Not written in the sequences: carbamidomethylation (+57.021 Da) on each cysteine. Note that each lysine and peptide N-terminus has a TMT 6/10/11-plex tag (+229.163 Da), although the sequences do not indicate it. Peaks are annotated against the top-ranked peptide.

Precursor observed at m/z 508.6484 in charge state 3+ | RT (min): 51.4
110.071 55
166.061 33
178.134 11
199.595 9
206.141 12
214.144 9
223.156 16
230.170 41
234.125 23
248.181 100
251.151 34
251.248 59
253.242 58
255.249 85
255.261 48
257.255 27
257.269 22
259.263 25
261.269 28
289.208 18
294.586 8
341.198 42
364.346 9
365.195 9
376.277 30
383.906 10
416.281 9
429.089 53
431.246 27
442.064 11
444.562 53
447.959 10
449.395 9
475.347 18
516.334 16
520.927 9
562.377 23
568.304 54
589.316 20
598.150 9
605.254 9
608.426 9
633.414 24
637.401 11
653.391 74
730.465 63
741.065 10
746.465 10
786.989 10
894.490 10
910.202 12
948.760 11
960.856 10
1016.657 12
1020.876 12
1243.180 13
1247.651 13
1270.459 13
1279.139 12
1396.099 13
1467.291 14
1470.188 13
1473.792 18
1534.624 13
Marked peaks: 376.277 [y1], 475.347 [y2], 562.377 [y3], 633.414 [y4], 730.465 [y5], 341.198 [b4^2], 110.071 [immonium H], 230.170 [cleaved tag]
Sequence: LHNSIPASVK
Estimated confidence: 99%
Modifications: only the fixed ones | Formula: C63[13C]8H120N16[15N]2O18 | Bonds covered: 6 of 9 | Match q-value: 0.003 | Taxon: Cyprinodon variegatus

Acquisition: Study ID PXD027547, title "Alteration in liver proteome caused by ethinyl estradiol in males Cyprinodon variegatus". The analysed material came from Cyprinodon variegatus. The sample: run type: fraction series; material: liver; sex: male; TMT mix: 5 ethinyl estradiol 100 ng/L pools and 5 solvent control (DMSO) pools; time: 7 days exposure. The proteins were cleaved with trypsin. MS used: LTQ Orbitrap Elite.